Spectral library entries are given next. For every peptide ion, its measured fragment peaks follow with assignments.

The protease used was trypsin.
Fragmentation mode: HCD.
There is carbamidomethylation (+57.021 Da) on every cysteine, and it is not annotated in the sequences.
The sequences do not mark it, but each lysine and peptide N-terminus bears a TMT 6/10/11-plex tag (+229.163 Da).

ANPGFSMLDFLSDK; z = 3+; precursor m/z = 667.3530
120.0798 = 100 [imm(F)]
578.3303 = 59 [y3]
376.2733 = 54 [y1]
230.1688 = 50 [cleaved tag]
415.2477 = 37 [b2]
803.4186 = 36 [b6]
569.3205 = 32 [b4]
672.4081 = 31
716.3873 = 24 [b5]
785.4088 = 22 [b6-H2O]
1162.5682 = 19 [b9]
691.4144 = 19 [y4]
491.2993 = 18 [y2]
136.0747 = 17
934.4581 = 17 [b7]
755.4506 = 16
470.3055 = 15
110.0704 = 12
159.0905 = 12
688.3926 = 12 [a5]
771.4146 = 10
771.4766 = 9
301.2054 = 8 [b1]
838.4807 = 8 [y5]
393.2086 = 8
175.1176 = 8
953.5034 = 7 [y6]
197.1272 = 7
285.1643 = 7
733.4394 = 7
169.1323 = 7
569.3732 = 7
987.5480 = 7
235.1063 = 6 [int FS]
343.2519 = 6
617.3622 = 6
489.3565 = 6
191.0835 = 6 [int SM-CO]
444.2992 = 5
557.3818 = 5
886.4901 = 5
331.2157 = 5
430.2836 = 5
548.3197 = 5
402.2137 = 5
908.4619 = 5
922.5027 = 5
775.4247 = 5 [a6]
971.5476 = 5
219.0785 = 5 [int SM]
649.3667 = 5
227.1012 = 4
858.4639 = 4
610.4087 = 4
906.4624 = 4 [a7]
147.0753 = 4
453.2795 = 4
463.3049 = 4
155.0804 = 4 [int PG]
217.1359 = 4
1020.4559 = 4
143.0804 = 4
554.3459 = 4
233.1634 = 4
201.1221 = 4 [int LS]
682.3698 = 4
371.1692 = 4
387.2527 = 4 [a2]
217.0956 = 3 [int FS-H2O]
333.2061 = 3
229.1169 = 3 [int LD]
748.3284 = 3
576.3879 = 3
762.3934 = 3
663.3829 = 3
876.4578 = 3
504.3306 = 3
649.4698 = 3
1115.6077 = 3
442.3196 = 3
657.3719 = 3
263.1012 = 3 [int DF]
358.6979 = 3
315.2575 = 3
1019.4542 = 3
360.1567 = 3 [int MLD]
173.1484 = 3
244.0911 = 3
273.2107 = 3 [a1]
436.7653 = 3
176.1583 = 3
553.3330 = 3
562.3387 = 3
188.1583 = 3
916.4476 = 3 [b7-H2O]
183.1478 = 3
420.7290 = 3
603.8655 = 3
872.5225 = 2
1034.5782 = 2
P(correct): 99%

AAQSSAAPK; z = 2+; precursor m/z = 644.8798
473.3253 = 100 [y2]
230.1688 = 59 [cleaved tag]
816.4346 = 54 [b7]
745.3979 = 49 [b6]
1131.6273 = 30
301.2054 = 28 [b1]
674.3617 = 25 [b5]
372.2421 = 23 [b2]
500.2995 = 21 [b3]
544.3617 = 20 [y3]
789.4601 = 18 [y6]
273.2107 = 17 [a1]
1133.6370 = 17
587.3303 = 14 [b4]
376.2731 = 14 [y1]
988.5543 = 12 [y8]
702.4288 = 11 [y5]
1130.6271 = 11
717.4034 = 11 [a6]
344.2472 = 11 [a2]
615.3986 = 10 [y4]
788.4389 = 9 [a7]
1059.5922 = 8
917.5185 = 8 [y7]
472.3032 = 7 [a3]
727.3875 = 7 [b6-H2O]
636.3672 = 6 [p-NH3^2]
656.3511 = 6 [b5-H2O]
635.8748 = 6 [p-H2O^2]
188.1582 = 5
316.1974 = 4
173.1481 = 4
559.3359 = 4 [a4]
319.2076 = 3
176.1584 = 3
900.4920 = 3 [y7-NH3]
931.4984 = 3
1116.6198 = 3
175.1551 = 3
389.2683 = 3
186.1513 = 2
1113.6187 = 2
200.1017 = 2 [int AQ]
728.3729 = 2 [b6-NH3]
318.2104 = 2
427.1911 = 2
798.4230 = 2 [b7-H2O]
319.6745 = 2
315.2003 = 2
229.1651 = 2
1114.6079 = 1
313.2409 = 1
569.3214 = 1 [b4-H2O]
445.2011 = 1
621.8785 = 1
287.1340 = 1 [int AQS]
816.3670 = 1
629.8738 = 1
246.1068 = 1 [int SSA]
799.4077 = 1 [b7-NH3]
330.2679 = 1
526.3503 = 1 [y3-H2O]
356.1537 = 1
628.3557 = 1
899.5107 = 1 [y7-H2O]
328.6795 = 1
715.3877 = 1
244.1641 = 1
386.2568 = 1
357.1374 = 1
P(correct): 99%